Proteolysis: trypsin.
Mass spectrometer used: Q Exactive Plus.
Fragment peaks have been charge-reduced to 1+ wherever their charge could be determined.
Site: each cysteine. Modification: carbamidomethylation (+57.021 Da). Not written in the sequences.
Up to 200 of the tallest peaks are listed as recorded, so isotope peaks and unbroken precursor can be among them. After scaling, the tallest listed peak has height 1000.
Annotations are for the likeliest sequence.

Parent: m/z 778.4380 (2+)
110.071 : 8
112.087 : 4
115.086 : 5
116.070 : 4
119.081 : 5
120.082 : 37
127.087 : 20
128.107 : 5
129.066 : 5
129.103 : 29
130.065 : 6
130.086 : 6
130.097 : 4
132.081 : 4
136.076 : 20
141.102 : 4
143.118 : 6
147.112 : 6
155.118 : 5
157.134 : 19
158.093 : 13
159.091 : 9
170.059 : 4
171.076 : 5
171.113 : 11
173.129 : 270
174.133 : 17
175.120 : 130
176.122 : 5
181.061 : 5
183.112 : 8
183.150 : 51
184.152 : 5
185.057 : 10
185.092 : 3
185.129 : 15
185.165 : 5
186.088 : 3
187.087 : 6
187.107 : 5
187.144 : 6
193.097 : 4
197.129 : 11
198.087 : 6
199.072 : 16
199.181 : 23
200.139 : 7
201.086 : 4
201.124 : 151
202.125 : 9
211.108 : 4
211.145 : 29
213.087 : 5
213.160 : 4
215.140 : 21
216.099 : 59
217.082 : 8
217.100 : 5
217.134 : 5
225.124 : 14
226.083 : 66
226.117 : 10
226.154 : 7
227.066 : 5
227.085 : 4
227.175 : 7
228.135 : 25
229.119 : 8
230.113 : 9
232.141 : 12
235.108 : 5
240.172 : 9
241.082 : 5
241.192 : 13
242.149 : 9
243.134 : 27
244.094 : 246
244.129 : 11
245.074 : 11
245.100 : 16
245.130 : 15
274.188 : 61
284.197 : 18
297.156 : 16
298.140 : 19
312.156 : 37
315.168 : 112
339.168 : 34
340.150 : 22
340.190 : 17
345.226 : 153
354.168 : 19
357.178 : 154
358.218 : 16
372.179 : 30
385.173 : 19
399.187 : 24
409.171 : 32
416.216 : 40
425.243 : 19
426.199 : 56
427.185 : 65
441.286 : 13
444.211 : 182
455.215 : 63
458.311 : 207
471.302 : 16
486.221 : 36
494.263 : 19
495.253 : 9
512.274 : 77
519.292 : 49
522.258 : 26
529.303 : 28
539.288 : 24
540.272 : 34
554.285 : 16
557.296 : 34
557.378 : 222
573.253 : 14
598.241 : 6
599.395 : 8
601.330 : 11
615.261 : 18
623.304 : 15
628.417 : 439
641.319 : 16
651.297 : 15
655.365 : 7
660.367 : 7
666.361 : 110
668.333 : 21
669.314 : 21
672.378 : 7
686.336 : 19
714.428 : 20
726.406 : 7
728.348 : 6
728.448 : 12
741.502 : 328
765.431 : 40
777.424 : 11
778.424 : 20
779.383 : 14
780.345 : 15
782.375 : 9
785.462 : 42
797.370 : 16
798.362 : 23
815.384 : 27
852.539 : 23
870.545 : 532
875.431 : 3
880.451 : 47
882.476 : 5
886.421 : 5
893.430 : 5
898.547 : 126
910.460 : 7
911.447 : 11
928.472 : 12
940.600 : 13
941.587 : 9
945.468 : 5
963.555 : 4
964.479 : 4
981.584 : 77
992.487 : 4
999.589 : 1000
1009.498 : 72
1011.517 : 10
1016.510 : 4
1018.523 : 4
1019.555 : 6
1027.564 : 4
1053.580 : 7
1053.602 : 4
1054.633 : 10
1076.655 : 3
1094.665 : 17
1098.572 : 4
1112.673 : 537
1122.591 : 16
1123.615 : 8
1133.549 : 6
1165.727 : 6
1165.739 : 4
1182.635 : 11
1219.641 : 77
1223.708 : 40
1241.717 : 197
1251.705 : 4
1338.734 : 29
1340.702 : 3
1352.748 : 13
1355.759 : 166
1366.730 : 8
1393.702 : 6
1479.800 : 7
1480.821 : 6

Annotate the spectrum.
112.087  imm(R-NH3)
143.118  internal AV-CO
157.134  internal LA-CO
158.093  y1-NH3
171.113  internal AV
173.129  a2
174.133  a2 13C
175.120  y1
176.122  y1 13C
183.112  b2-H2O
185.129  internal LA
185.165  internal VL-CO
200.139  internal LN-CO
201.124  b2
202.125  b2 13C
213.160  internal VL
215.140  internal EL-CO
216.099  internal NE-CO
217.100  internal NE-CO 13C
225.124  internal EL-H2O
226.083  internal NE-H2O
228.135  internal LN
243.134  internal EL
244.094  internal NE
245.100  internal NE 13C
274.188  y2
284.197  internal LAV
297.156  b3-H2O
298.140  b3-NH3
315.168  b3
339.168  internal LNE-H2O
345.226  y3
354.168  internal ELE-H2O
357.178  internal LNE
372.179  internal ELE
416.216  a4
426.199  b4-H2O
427.185  b4-NH3
441.286  y4-NH3
444.211  b4
458.311  y4
486.221  internal NELE
529.303  a5
539.288  b5-H2O
540.272  b5-NH3
557.296  b5
557.378  y5
628.417  y6
668.333  b6-H2O
669.314  b6-NH3
686.336  b6
726.406  y13-NH3++
741.502  y7
797.370  b7-H2O
798.362  b7-NH3
815.384  b7
852.539  y8-H2O
870.545  y8
910.460  b8-H2O
911.447  b8-NH3
928.472  b8
981.584  y9-H2O
999.589  y9
1094.665  y10-H2O
1098.572  b10
1112.673  y10
1223.708  y11-H2O
1241.717  y11
1338.734  y12-NH3
1355.759  y12

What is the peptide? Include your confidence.
SLNELEELAVLAVR (99%)

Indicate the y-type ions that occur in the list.
y1, y2, y3, y4, y5, y6, y7, y8, y9, y10, y11 and y12.

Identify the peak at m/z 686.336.
The peak at m/z 686.336 is b6: the first 6 residues (SLNELE), charge 1+.

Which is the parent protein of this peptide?
Ribonucleoside-diphosphate reductase (DM877_10915, A0A4Q2E9F8), residues 474 to 487.